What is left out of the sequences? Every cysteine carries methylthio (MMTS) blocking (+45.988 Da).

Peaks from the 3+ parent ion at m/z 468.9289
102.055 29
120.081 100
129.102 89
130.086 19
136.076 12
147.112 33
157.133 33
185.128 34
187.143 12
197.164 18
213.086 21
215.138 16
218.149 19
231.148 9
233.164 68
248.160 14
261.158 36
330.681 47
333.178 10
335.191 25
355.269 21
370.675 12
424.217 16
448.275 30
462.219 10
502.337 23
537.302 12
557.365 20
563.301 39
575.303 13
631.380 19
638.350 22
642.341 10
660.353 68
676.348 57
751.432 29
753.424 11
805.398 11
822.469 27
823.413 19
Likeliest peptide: KILFENPDLSTK
Posterior probability: 99%
Modified residues: none | Formula: C64H105N15O20 | Calculated monoisotopic mass: 1403.7660 Da | Backbone bonds with an ion: 9 of 11 | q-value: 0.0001 | Protein: 26S proteasome regulatory subunit 4 homolog (RPT2, P40327) | Organism: Saccharomyces cerevisiae
Ions assigned:
- 102.055: Imm-E
- 120.081: Imm-F
- 129.102: y1-H2O
- 130.086: y1-NH3
- 147.112: y1
- 213.086: int(PD)
- 233.164: int(LF-CO)
- 248.160: y2
- 261.158: int(LF)
- 330.681: y6^2
- 335.191: y3
- 355.269: b3
- 448.275: y4
- 502.337: b4
- 563.301: y5
- 631.380: b5
- 642.341: y6-H2O
- 660.353: y6

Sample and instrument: Organism: Saccharomyces cerevisiae. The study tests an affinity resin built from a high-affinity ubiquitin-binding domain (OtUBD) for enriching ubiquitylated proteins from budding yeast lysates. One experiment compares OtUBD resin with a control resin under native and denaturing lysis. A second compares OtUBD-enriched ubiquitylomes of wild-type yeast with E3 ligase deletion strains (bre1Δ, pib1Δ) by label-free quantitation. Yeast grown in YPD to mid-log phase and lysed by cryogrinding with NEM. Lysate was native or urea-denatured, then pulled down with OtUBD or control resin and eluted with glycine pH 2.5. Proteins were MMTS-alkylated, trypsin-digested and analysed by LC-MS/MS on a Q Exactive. Sample conditions: material: whole cell lysate, affinity pulldown eluate; medium: YPD; time: mid-exponential phase. Proteins were digested with trypsin. The peptides were measured on Q Exactive.